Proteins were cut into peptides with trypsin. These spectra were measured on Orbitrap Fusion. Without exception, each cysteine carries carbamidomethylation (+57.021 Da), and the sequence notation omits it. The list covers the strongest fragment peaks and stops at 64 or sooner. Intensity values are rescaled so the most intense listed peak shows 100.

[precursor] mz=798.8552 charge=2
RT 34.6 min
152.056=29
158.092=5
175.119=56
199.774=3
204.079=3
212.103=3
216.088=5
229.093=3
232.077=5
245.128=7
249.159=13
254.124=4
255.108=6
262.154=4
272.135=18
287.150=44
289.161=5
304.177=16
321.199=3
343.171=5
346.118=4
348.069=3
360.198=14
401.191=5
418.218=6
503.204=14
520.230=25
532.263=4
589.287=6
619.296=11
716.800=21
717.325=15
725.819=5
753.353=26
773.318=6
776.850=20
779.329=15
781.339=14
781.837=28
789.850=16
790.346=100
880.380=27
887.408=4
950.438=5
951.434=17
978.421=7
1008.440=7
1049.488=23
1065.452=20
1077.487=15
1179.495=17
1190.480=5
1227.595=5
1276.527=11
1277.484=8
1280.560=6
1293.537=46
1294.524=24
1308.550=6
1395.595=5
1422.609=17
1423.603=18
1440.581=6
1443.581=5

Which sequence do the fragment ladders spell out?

The 2+ precursor ion, m/z 798.8552, has neutral mass 1595.696 Da.

With water plus a proton (19.018) as the starting point, the y ladder from the C-terminus reads:
y1 175.119: +156.101 = R
y2 289.161: +114.042 = N
y3 360.198: +71.037 = A
y4 520.230: +160.032 = C(+57.02)
y5 619.296: +99.066 = V
y6 779.329: +160.033 = C(+57.02)
y7 880.380: +101.051 = T
y8 1008.440: +128.060 = Q
y9 1065.452: +57.012 = G
y10 1179.495: +114.043 = N
y11 1293.537: +114.042 = N
From the last y ion to the whole peptide (MH+): 303.17 = a gap consistent with F + R

Start at 1.007 (a proton) and follow the b series from the N-terminus:
b2 304.177: +303.170 = a gap consistent with F + R
b3 418.218: +114.041 = N
b4 532.263: +114.045 = N
b5 589.287: +57.024 = G
b(n) 978.421: +389.134 = a gap (residues unknown)
b(n) 1077.487: +99.066 = V
b(n) 1308.550: +231.063 = a gap consistent with A + C(+57.02)
b(n) 1422.609: +114.059 = N
From the last b ion to the whole peptide (MH+ - H2O): 156.08 = R

Together the steps give <303.170>NNGQTCVCANR, with each open stretch written as its mass.

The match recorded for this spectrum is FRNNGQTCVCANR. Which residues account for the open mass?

303.170: FR, 303.170 by calculation
Peptide mass: 1595.705 Da (calculated).

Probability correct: 0.90
Peak labels:
ion	m/z
y1-17	158.092
y1	175.119
int. CA-28	204.079
int. NN	229.093
int. CA	232.077
y2-17	272.135
b2-17	287.150
y2	289.161
b2	304.177
y3-17	343.171
int. CAN	346.118
y3	360.198
b3-17	401.191
b3	418.218
y4-17	503.204
y4	520.230
b4	532.263
b5	589.287
y5	619.296
y12-17^2+	716.800
y6	779.329
p-18^2+	789.850
p-17^2+	790.346
y7	880.380
b8	978.421
y8	1008.440
a9	1049.488
y9	1065.452
b9	1077.487
y10	1179.495
y11-17	1276.527
a11	1280.560
y11	1293.537
b11	1308.550
b12	1422.609
b12 13C	1423.603